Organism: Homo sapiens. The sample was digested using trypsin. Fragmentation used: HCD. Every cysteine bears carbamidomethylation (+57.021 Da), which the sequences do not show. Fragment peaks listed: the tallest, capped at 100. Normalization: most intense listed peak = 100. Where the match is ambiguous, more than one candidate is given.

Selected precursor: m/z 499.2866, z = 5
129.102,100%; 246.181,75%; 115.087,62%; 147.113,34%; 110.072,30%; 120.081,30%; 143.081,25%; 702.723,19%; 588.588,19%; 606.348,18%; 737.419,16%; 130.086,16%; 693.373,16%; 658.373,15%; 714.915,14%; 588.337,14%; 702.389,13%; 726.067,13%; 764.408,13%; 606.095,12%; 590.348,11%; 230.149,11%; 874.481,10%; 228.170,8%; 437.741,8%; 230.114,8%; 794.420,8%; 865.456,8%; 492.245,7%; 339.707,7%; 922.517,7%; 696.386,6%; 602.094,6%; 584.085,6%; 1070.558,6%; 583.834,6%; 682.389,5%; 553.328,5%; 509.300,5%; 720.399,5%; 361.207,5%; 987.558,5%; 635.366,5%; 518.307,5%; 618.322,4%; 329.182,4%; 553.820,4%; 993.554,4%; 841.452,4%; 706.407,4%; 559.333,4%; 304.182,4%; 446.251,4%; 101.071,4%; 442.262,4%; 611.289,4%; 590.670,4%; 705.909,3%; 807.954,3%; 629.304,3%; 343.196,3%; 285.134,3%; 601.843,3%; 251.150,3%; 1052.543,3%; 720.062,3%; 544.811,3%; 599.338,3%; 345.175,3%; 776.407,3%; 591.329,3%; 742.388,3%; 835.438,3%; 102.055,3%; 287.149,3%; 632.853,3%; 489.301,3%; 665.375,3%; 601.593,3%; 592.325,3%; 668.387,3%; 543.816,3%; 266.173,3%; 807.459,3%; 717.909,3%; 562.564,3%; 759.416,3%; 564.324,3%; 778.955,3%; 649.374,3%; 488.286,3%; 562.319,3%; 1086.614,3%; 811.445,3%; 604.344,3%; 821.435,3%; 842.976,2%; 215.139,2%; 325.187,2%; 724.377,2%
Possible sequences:
1) AAFRLFETKITQVLHFTKDVK (prob. 99%)
Modified residues: none | Chemical formula: C117H186N30O30 | Precursor error: +0.6 ppm | Matched intensity: 64% | Residues whose order the peaks leave open: F3-R4, T11-Q12
Annotated peaks: y1 +K 147.113, y2 +V 246.181, y3 +D 361.207, y4 +K 489.301, y5 +T 590.348, y6 +F 737.419, y7 +H 874.481, y7++ 437.741, y8 +L 987.558, y9 +V 1086.614, y9++ 543.816, y11++ +TQ 658.373, y12++ +I 714.915, y13++ +K 778.955, y14+++ +T 553.328, b2 +AA 143.081, b4 +FR 446.251, b5 +L 559.333, b6 +F 706.407, b7 +E 835.438, y1-H2O 129.102, y1-NH3 130.086, y2-H2O 228.170, y3-H2O 343.196, y6-NH3 720.399, y10-NH3++ 599.338, y11-H2O++ 649.374, y12-H2O++ 705.909, b17-H2O++ 993.554, a2 115.087, IT internal 215.139, TQ internal 230.114, TK internal 230.149, LH internal 251.150, HF internal 285.134, TQV internal 329.182, TKD internal 345.175, ITQV internal 442.262, FTKD internal 492.245, imm Q 101.071, imm E 102.055, imm H 110.072, imm F 120.081